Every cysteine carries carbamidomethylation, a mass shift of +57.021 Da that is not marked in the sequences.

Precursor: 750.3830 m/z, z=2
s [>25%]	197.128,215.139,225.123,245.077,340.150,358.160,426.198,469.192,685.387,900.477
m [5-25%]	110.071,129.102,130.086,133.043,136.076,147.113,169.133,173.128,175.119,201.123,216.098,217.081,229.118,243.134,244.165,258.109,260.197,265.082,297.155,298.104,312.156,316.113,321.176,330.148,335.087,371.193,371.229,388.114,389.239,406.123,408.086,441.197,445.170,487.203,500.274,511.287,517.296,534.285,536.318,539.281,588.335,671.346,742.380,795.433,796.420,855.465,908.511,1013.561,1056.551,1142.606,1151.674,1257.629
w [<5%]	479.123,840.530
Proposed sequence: [+42.0106]-SLDEISQPAQELK [99%]
Intensity explained: 71% | Observed mass: 1498.751 Da
Fragment ions: y1 = 147.113 | y2 = 260.197 | y3 = 389.239 | y4 = 517.296 | y5 = 588.335 | y6 = 685.387 | y8 = 900.477 | y9 = 1013.561 | y10 = 1142.606 | y11 = 1257.629 | b2 = 243.134 | b3 = 358.160 | b4 = 487.203 | y1-H2O = 129.102 | y1-NH3 = 130.086 | y3-H2O = 371.229 | y4-NH3 = 500.274 | y7-H2O = 795.433 | y7-NH3 = 796.420 | b2-H2O = 225.123 | b3-H2O = 340.150 | b4-H2O = 469.192 | a2 = 215.139 | int. IS-CO = 173.128 | int. IS = 201.123 | int. SQ = 216.098 | int. DE-CO = 217.081 | int. LD = 229.118 | int. DE = 245.077 | int. QE = 258.109 | int. QPA = 297.155 | int. QEL = 371.193 | int. PAQE = 426.198 | int. PAQEL = 539.281

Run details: Sample species: Homo sapiens. Sample conditions: clinical group: histologically normal; time: adult; material: rectum; extract: basic reversed-phase peptide fractionation; method: basic reversed-phase fractionation, LTQ Orbitrap Elite; fraction: 22. Digestion was done with trypsin. Precursor fragmentation: HCD.